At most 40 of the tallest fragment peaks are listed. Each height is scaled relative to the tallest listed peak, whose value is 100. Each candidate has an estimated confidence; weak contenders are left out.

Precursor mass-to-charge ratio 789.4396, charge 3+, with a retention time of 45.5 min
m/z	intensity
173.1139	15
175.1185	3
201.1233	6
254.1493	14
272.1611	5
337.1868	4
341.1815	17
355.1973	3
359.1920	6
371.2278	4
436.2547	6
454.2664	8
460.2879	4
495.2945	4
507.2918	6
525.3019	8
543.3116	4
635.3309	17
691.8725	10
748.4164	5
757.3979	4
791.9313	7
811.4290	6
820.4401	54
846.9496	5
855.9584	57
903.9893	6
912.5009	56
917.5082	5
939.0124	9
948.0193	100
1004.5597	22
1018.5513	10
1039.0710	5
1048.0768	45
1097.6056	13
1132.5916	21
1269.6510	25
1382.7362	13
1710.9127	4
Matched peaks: y1 +R 175.1185, y4 +LAT 460.2879, y8 917.5082, y9 +T 1018.5513, y10 +N 1132.5916, y11 +H 1269.6510, y11^2 635.3309, y12 +I 1382.7362, y12^2 691.8725, y13^2 +I 748.4164, y14^2 +S 791.9313, y15^2 +G 820.4401, y16 +A 1710.9127, y16^2 855.9584, y17^2 +I 912.5009, y18^2 +A 948.0193, y19^2 +I 1004.5597, y20^2 +S 1048.0768, y21^2 +V 1097.6056, b3 +ATV 272.1611, b4 +S 359.1920, b6 +IA 543.3116, y15-H2O^2 811.4290, y16-H2O^2 846.9496, y17-NH3^2 903.9893, y18-H2O^2 939.0124, y20-H2O^2 1039.0710, b3-H2O 254.1493, b4-H2O 341.1815, b5-H2O 454.2664, b6-H2O 525.3019, internal TV 201.1233, internal VSIA 371.2278
Best match: ATVSIAIAGSIIHNTQSLELATR (high)
Molecular formula: C102H176N30O34
Calculated monoisotopic mass: 2365.2965 Da
Error: +0.2 ppm
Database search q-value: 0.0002
Order taken from the database: A1-T2, Q16-E19, L20-T22

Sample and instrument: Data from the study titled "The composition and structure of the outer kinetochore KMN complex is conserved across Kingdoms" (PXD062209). This sample is of Arabidopsis thaliana origin. The sample: material: cell suspension culture; extract: GSrhino affinity purification, on-bead digest. The protease here was trypsin. Data were collected on Q Exactive.